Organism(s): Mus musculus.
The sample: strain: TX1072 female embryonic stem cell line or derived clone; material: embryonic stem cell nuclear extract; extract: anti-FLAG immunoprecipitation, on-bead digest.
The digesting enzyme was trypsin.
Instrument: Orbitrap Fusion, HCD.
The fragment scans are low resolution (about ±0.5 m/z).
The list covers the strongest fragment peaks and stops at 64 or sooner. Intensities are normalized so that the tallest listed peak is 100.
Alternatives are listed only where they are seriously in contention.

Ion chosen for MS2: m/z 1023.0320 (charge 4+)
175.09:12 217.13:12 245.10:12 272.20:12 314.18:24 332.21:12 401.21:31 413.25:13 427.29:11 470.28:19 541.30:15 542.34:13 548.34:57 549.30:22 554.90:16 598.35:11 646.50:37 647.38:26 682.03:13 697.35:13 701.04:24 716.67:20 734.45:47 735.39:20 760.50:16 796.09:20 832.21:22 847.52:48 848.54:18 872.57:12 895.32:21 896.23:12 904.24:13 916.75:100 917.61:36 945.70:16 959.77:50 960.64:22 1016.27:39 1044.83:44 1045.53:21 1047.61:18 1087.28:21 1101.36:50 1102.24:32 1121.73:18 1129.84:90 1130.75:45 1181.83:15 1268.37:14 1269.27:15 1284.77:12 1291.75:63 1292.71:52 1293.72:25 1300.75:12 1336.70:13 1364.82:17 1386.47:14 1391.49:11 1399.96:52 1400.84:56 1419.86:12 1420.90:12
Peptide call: DHYIERGPPGPAAASAAQQLGLGPPFAGAPFSILSVFPER
How sure: 99%
Modifications: none | Share of listed intensity explained: 56% | Bonds covered: 17 of 39 | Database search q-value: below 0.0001 | Taxon: Mus musculus | Precursor neutral mass: 4088.099 Da | Order not shown by the fragments: D1-S15, A17-Q19, P24-A27, G28-A29, P30-F31, P38-E39
Marked peaks:
175.09 12 y1
217.13 12 n/a
245.10 12 n/a
272.20 12 n/a
314.18 24 n/a
332.21 12 n/a
401.21 31 y3
413.25 13 n/a
427.29 11 n/a
470.28 19 n/a
541.30 15 n/a
542.34 13 n/a
548.34 57 y4
549.30 22 y4 13C
554.90 16 n/a
598.35 11 n/a
646.50 37 n/a
647.38 26 y5
682.03 13 n/a
697.35 13 n/a
701.04 24 n/a
716.67 20 n/a
734.45 47 y6
735.39 20 y6 13C
760.50 16 b15++
796.09 20 b16++
832.21 22 n/a
847.52 48 y7
848.54 18 y7 13C
872.57 12 n/a
895.32 21 n/a
896.23 12 n/a
904.24 13 n/a
916.75 100 y17++
917.61 36 n/a
945.70 16 n/a
959.77 50 b19++
960.64 22 y8
1016.27 39 b20++
1044.83 44 b21++
1045.53 21 n/a
1047.61 18 y9
1087.28 21 n/a
1101.36 50 b22++
1102.24 32 n/a
1121.73 18 n/a
1129.84 90 b23++
1130.75 45 n/a
1181.83 15 n/a
1268.37 14 n/a
1269.27 15 n/a
1284.77 12 n/a
1291.75 63 y11
1292.71 52 y11 13C
1293.72 25 n/a
1300.75 12 n/a
1336.70 13 n/a
1364.82 17 n/a
1386.47 14 n/a
1391.49 11 y28-H2O++ or b29-NH3++
1399.96 52 b29++
1400.84 56 n/a
1419.86 12 y13
1420.90 12 y13 13C